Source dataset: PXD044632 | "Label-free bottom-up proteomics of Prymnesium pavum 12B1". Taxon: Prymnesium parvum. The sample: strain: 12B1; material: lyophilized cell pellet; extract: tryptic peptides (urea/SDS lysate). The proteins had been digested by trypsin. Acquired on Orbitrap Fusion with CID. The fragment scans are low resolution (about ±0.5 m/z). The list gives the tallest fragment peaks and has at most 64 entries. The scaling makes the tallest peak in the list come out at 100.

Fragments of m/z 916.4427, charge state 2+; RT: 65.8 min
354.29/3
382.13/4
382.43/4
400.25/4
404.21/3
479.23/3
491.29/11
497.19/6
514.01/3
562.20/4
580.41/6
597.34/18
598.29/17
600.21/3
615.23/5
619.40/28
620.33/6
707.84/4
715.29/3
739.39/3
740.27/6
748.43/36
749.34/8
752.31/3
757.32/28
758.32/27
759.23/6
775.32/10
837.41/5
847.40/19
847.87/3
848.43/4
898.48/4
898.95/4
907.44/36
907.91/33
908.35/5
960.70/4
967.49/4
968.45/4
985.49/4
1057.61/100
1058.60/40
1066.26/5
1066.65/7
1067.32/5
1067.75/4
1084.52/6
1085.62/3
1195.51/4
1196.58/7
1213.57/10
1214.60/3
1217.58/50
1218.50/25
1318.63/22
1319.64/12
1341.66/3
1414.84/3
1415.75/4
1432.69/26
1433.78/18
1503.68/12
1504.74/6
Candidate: GTGLANTC[+57.0215]PIVEGASEGAK
Estimated confidence: 99%
PTMs: carbamidomethylation on C8 | Mass error: -4.0 ppm | Share of listed intensity explained: 78% | Protein match: Uncharacterized protein (AB1Y20_017967, A0AB34JM48) | Residues: 74-92 | Organism: Prymnesium parvum | Precursor neutral mass: 1830.871 Da | Order not fixed by the main ion series: G1-T2, G3-L4, P9-I10, E16-K19
Annotation:
382.13 → b5-H2O
400.25 → b5
404.21 → y4
491.29 → y5
497.19 → b6-NH3
562.20 → y6
597.34 → b7-H2O
615.23 → b7
619.40 → y7
620.33 → y7 M+1
748.43 → y8
749.34 → y8 M+1
757.32 → b8-H2O
775.32 → b8
837.41 → y17++
847.40 → y9
907.44 → precursor-H2O++
967.49 → b10-H2O
985.49 → b10
1057.61 → y11
1058.60 → y11 M+1
1066.65 → b11-H2O
1084.52 → b11
1085.62 → b11 M+1
1195.51 → b12-H2O
1196.58 → b12-NH3
1213.57 → b12
1214.60 → b12 M+1
1217.58 → y12
1218.50 → y12 M+1
1318.63 → y13
1319.64 → y13 M+1
1341.66 → b14
1415.75 → y14-NH3
1432.69 → y14
1433.78 → y14 M+1
1503.68 → y15
1504.74 → y15 M+1